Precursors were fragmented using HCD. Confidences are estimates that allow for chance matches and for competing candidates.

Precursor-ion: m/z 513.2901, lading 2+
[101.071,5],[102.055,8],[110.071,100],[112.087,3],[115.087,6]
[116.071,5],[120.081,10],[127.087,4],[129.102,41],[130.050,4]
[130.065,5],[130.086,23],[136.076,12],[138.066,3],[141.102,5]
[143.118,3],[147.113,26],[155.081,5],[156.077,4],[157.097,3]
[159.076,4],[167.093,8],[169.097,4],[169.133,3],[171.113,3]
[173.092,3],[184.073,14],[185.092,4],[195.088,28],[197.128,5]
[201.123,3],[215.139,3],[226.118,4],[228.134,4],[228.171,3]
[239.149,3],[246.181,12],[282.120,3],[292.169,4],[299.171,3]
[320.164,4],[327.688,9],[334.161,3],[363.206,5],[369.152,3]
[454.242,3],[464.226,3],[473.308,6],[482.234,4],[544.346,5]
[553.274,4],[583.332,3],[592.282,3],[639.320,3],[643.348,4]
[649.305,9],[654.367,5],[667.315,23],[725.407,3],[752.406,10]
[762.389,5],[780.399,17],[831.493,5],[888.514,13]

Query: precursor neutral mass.
By the relation M = (m/z − 1.00728) × 2, M is 1024.566 Da.

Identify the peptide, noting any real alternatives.
* HGSSIAGGLVK (99%)

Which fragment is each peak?
y1 147.113; y2 246.181; y5 473.308; y6 544.346; y9 831.493; y10 888.514; b2 195.088; b3 282.120; b4 369.152; b5 482.234; b6 553.274; b8 667.315; b8^2 334.161; b9 780.399; y1-H2O 129.102; y1-NH3 130.086; y2-H2O 228.171; b5-H2O 464.226; b7-H2O 592.282; b8-H2O 649.305; b9-H2O 762.389; a2 167.093; a5 454.242; a8 639.320; a9 752.406; int GL-CO 143.118; int GL 171.113; int SI 201.123; int GGL 228.134; int IAGG 299.171; imm. H 110.071